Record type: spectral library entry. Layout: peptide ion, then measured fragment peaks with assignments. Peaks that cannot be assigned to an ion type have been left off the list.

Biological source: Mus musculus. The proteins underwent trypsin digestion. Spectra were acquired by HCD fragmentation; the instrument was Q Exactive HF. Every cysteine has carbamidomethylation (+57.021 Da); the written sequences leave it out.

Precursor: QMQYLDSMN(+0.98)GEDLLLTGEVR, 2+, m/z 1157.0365
• 136.075 — 14 (Imm-Y),
• 175.118 — 29 (y1),
• 229.117 — 5 (LD internal),
• 232.110 — 12 (a2),
• 242.094 — 16 (b2-H2O),
• 243.079 — 17 (b2-NH3),
• 260.105 — 40 (b2),
• 264.133 — 11 (QY-CO internal),
• 274.187 — 37 (y2),
• 292.129 — 6 (QY internal),
• 370.153 — 29 (b3-H2O),
• 371.137 — 100 (b3-NH3),
• 388.164 — 50 (b3),
• 405.210 — 5 (QYL internal),
• 423.167 — 6 (MQY internal),
• 460.251 — 28 (y4),
• 533.216 — 13 (b4-H2O),
• 534.198 — 35 (b4-NH3),
• 551.227 — 13 (b4),
• 561.298 — 51 (y5),
• 647.283 — 15 (b5-NH3),
• 674.379 — 37 (y6),
• 761.328 — 15 (b6-H2O),
• 787.465 — 20 (y7),
• 848.363 — 6 (b7-H2O),
• 900.550 — 37 (y8),
• 1015.570 — 22 (y9),
• 1094.422 — 6 (b9-H2O),
• 1148.518 — 7 (parent-NH3++),
• 1201.640 — 88 (y11),
• 1298.658 — 6 (y12-H2O),
• 1316.669 — 85 (y12),
• 1534.742 — 51 (y14),
• 1649.763 — 56 (y15),
• 1762.847 — 27 (y16),
• 1925.895 — 18 (y17)
How sure: 99%

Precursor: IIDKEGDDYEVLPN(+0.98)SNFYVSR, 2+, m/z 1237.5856
• 175.119 — 15 (y1),
• 199.180 — 12 (a2),
• 227.174 — 4 (b2),
• 240.133 — 3 (KE-H2O internal),
• 244.129 — 17 (DK internal),
• 258.144 — 5 (KE internal),
• 262.147 — 4 (y2),
• 342.203 — 5 (b3),
• 581.328 — 4 (b5-H2O),
• 599.336 — 14 (b5),
• 771.390 — 4 (b7),
• 785.384 — 4 (y6),
• 872.424 — 61 (y7),
• 886.419 — 6 (b8),
• 987.449 — 31 (y8),
• 1049.480 — 4 (b9),
• 1067.475 — 7 (y9-NH3),
• 1084.500 — 100 (y9),
• 1178.519 — 4 (b10),
• 1197.584 — 24 (y10),
• 1277.576 — 12 (b11),
• 1296.638 — 17 (y11),
• 1390.650 — 6 (b12),
• 1425.704 — 11 (y12),
• 1588.790 — 9 (y13),
• 1703.785 — 6 (y14),
• 1875.817 — 17 (y16),
• 2004.877 — 4 (y17)
How sure: 99%